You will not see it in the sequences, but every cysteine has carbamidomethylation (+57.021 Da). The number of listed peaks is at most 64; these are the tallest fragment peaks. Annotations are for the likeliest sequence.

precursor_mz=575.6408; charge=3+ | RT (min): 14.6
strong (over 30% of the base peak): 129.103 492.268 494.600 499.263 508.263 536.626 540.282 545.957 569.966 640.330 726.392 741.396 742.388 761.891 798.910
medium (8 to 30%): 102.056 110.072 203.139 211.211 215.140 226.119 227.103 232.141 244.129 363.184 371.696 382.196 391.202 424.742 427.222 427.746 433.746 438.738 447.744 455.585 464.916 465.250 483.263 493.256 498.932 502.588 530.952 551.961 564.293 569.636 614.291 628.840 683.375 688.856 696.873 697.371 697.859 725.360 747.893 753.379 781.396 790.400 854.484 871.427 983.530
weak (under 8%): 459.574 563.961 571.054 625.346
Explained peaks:
| m/z | ion |
|---|---|
| 203.139 | y2 +LA |
| 625.346 | y5 +RHE |
| 726.392 | y6 +T |
| 854.484 | y7 +K |
| 427.746 | y7^2 |
| 983.530 | y8 +E |
| 492.268 | y8^2 |
| 741.396 | y12^2 |
| 494.600 | y12^3 |
| 798.910 | y13^2 +D |
| 244.129 | b2 +KD |
| 742.388 | b6 |
| 371.696 | b6^2 |
| 871.427 | b7 +E |
| 628.840 | b10^2 +KTR |
| 697.371 | b11^2 +H |
| 761.891 | b12^2 +E |
| 483.263 | y8-H2O^2 |
| 790.400 | y13-NH3^2 |
| 226.119 | b2-H2O |
| 227.103 | b2-NH3 |
| 725.360 | b6-NH3 |
| 363.184 | b6-NH3^2 |
| 688.856 | b11-NH3^2 |
| 753.379 | b12-NH3^2 |
| 569.636 | precursor-H2O^3 |
| 569.966 | precursor-NH3^3 |
| 499.263 | internal-DLRN |
| 102.056 | E immonium |
| 110.072 | H immonium |
Peptide call: KDLRNDEKTRHELA (99%)
Calculated mass: 1723.8965 Da; Precursor mass error: +2.3 ppm; Explained intensity: 53%; Bond coverage: 9 of 13; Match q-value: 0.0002; Measured neutral mass: 1723.901 Da

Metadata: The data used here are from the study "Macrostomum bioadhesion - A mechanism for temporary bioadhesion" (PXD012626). Material from Macrostomum lignano was analysed. The sample: strain: DV1; material: tail tissue; extract: deglycosylated. Peptides were generated by digestion with Lys-N. The instrument was Q Exactive, and the fragmentation method was HCD.